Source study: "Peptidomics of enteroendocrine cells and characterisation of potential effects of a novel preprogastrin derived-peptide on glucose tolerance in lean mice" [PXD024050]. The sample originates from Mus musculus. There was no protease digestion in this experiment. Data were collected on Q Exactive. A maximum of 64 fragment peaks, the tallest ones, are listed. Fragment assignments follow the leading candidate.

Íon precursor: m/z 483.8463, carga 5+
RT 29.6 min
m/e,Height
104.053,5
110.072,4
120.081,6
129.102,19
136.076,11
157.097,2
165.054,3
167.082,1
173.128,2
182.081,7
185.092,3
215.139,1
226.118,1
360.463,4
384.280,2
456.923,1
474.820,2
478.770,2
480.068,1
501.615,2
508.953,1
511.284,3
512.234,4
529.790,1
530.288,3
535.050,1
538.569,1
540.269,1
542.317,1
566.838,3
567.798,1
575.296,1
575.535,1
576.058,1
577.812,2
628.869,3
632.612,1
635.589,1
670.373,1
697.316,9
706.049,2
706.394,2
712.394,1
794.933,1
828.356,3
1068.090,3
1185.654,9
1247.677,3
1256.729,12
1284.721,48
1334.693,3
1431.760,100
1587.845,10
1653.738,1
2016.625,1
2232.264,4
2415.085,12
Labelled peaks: 104.053 is M immonium; 110.072 is H immonium; 136.076 is Y immonium; 157.097 is a2+; 167.082 is b2-H2O+; 182.081 is y1+; 185.092 is b2+; 512.234 is y4+; 697.316 is y6+; 828.356 is y7+; 1185.654 is b11+; 1256.729 is a12+; 1284.721 is b12+; 1431.760 is b13+; 1587.845 is b15+
Top candidate: PSIVGRPRHQGVM[Oxidation]VGMGQKDSY 85%
Modified residues: oxidation on M13
Elemental formula: C102H167N33O31S2
Mass error: +0.2 ppm
Explained intensity: 67%
Precursor neutral mass: 2414.195 Da